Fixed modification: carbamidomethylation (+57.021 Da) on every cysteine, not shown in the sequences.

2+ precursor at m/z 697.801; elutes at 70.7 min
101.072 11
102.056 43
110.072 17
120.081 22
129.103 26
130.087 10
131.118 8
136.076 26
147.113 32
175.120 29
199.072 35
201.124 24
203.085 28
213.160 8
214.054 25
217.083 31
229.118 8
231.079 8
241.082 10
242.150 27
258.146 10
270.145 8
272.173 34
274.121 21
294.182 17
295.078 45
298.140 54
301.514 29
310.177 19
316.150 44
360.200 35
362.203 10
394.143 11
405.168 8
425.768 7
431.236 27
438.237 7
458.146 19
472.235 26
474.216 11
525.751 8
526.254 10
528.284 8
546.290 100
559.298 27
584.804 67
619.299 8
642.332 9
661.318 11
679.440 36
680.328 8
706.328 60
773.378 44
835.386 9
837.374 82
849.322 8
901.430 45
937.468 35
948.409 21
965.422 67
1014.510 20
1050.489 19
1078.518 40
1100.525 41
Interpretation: M[Oxidation]M[Oxidation]YYLDPSSQK
P(correct): 99%
Modified residues: oxidation on M1 and oxidation on M2
Chemical formula: C60H91N13O21S2
Intensity explained: 25%
Bond coverage: 6 of 10
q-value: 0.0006
Taxon: Gallus gallus
Order not shown by the fragments: Y4-L5, P7-S8, S9-Q10
Assigned peaks: 546.290 (y5), 295.078 (b2), 1100.525 (y9), 937.468 (y8), 147.113 (y1), 129.103 (y1-H2O), 136.076 (imm Y), 458.146 (b3), 394.143 (b3-CH4SO), 661.318 (y6), 101.072 (imm Q), 362.203 (y3), 130.087 (y1-NH3), 258.146 (y2-NH3), 231.079 (b2-CH4SO), 528.284 (y5-H2O), 849.322 (b6)

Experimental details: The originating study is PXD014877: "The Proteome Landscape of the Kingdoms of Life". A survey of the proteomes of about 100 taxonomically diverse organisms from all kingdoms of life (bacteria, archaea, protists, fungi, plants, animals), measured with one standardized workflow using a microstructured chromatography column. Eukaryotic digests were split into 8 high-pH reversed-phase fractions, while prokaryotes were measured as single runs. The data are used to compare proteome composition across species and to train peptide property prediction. The sample: organism: Gallus gallus; fraction: high-pH fraction 7. Protein cleavage by trypsin. Peptides were fragmented with HCD and the spectra were recorded on Q Exactive.